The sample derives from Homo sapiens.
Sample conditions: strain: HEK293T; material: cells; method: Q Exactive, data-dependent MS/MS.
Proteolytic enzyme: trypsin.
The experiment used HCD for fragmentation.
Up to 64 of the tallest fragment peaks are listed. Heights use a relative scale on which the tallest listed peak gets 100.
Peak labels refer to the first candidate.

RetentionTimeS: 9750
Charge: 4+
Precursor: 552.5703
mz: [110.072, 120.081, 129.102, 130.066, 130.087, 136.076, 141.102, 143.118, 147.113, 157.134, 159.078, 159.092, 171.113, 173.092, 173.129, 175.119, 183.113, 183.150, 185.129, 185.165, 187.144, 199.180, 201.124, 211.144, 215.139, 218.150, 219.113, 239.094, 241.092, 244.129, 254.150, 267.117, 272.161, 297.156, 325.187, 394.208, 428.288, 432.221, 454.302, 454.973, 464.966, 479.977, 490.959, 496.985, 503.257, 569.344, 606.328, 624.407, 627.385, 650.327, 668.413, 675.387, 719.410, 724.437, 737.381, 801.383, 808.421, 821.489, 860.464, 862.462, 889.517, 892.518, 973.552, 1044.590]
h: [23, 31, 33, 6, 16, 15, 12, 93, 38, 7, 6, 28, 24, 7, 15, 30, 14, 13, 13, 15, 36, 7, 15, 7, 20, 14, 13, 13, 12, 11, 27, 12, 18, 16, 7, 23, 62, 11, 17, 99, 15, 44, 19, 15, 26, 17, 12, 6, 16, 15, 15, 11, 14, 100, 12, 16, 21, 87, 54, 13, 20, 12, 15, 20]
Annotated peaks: 147.113 -> y1 | 218.150 -> y2 | 428.288 -> y4 | 627.385 -> y6 | 724.437 -> y7 | 821.489 -> y8 | 201.124 -> b2 | 650.327 -> b7 | 860.464 -> b9 | 973.552 -> b10 | 1044.590 -> b11 | 129.102 -> y1-H2O | 130.087 -> y1-NH3 | 183.113 -> b2-H2O | 173.129 -> a2 | 244.129 -> int(TAA) | 254.150 -> int(AVT-H2O) | 272.161 -> int(AVT) | 297.156 -> int(PAQ) | 394.208 -> int(PPAQ) | 110.072 -> imm. H
Sequence: SLHSAGPPLLAVTAAPPAQPLAK (firm)
Monoisotopic mass: 2206.2474 Da
Precursor mass error: +2.1 ppm
Intensity explained: 43%
Bonds covered: 11 of 22
Species: Homo sapiens
Order not fixed by the main ion series: S1-L2, H3-P7, P8-L9, V12-A15, A18-Q19, P20-L21